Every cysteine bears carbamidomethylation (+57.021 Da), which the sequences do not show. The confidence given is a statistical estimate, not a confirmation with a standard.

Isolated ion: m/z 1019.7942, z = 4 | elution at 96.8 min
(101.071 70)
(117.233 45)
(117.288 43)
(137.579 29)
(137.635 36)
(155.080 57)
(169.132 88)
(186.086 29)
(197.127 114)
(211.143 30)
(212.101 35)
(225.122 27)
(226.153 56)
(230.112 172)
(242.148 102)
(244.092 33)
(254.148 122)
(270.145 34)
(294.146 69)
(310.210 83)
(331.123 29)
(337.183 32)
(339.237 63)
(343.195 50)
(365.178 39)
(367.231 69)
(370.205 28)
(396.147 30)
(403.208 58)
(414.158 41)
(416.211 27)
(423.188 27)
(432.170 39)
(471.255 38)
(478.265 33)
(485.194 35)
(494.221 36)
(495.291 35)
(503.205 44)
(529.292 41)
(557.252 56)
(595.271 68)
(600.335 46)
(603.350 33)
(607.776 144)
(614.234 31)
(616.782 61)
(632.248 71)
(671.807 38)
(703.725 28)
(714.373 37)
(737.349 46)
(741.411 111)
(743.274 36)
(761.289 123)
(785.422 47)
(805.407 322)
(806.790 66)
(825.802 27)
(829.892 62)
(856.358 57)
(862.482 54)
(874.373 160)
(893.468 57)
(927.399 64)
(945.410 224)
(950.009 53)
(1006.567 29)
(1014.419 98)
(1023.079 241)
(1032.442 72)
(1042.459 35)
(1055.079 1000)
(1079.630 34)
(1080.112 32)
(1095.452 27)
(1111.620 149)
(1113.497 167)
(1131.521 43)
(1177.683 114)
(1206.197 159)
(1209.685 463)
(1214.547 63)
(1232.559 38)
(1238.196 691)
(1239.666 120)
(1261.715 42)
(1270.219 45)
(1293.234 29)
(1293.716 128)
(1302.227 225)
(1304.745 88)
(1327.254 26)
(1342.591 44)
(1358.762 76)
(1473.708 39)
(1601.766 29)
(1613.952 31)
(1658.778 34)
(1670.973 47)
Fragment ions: 294.146: y2 +M(+15.99)K | 423.188: y3 +E | 494.221: y4 +A | 595.271: y5 +T | 805.407: y7 +PI | 403.208: y7^2 | 893.468: y16^2 | 950.009: y17^2 +I | 1055.079: y19^2 +PI | 703.725: y19^3 | 1111.620: y20^2 +L | 741.411: y20^3 | 1209.685: y22^2 +PV | 806.790: y22^3 | 1238.196: y23^2 +G | 825.802: y23^3 | 1302.227: y24^2 +Q | 1358.762: y25^2 +L | 244.092: b3 +AGD | 331.123: b4 +S | 432.170: b5 +T | 503.205: b6 +A | 632.248: b7 +E | 761.289: b8 +E | 874.373: b9 +L | 945.410: b10 +A | 1032.442: b11 +S | 1131.521: b12 +V | 1232.559: b13 +T | 1473.708: b15 +QL | 1601.766: b16 +Q | 1658.778: b17 +G | 1023.079: y19-CH4SO^2 | 1177.683: y22-CH4SO^2 | 1206.197: y23-CH4SO^2 | 1270.219: y24-CH4SO^2 | 1293.716: y24-NH3^2 | 414.158: b5-H2O | 485.194: b6-H2O | 614.234: b7-H2O | 743.274: b8-H2O | 856.358: b9-H2O | 927.399: b10-H2O | 1113.497: b12-H2O | 1214.547: b13-H2O | 1342.591: b14-H2O | 101.071: a2 | 155.080: int(GP) | 169.132: int(PV-CO) | 186.086: int(QG) | 197.127: int(PV) | 211.143: int(LP) | 212.101: int(TQ-H2O) | 230.112: int(TQ) | 242.148: int(QL) | 254.148: int(GPV) | 310.210: int(PVL) | 343.195: int(TQL) | 367.231: int(GPVL) | 370.205: int(QLQ) | 416.211: int(SVTQ) | 471.255: int(TQLQ)
Top candidate: AGDSTAEELASVTQLQGPVLPIISERPAVELVPITAEM(+15.99)K
Match probability: 99%
PTMs: oxidation on M38
Share of listed intensity explained: 79%
Cleavages seen: 24 of 38
Precursor neutral mass: 4075.148 Da

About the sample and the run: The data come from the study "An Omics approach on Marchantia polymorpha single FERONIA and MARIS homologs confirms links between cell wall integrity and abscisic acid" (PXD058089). This one is from Marchantia polymorpha. Sample conditions: run type: fraction series; material: thallus with rhizoids; pooled conditions: Tak-1, Tak-2, Mpfer-1, Mpmri-1; extract: strong cation exchange fractionation; fraction: SCX fraction 7. Digest: trypsin. Fragmentation: HCD; instrument: Q Exactive Plus.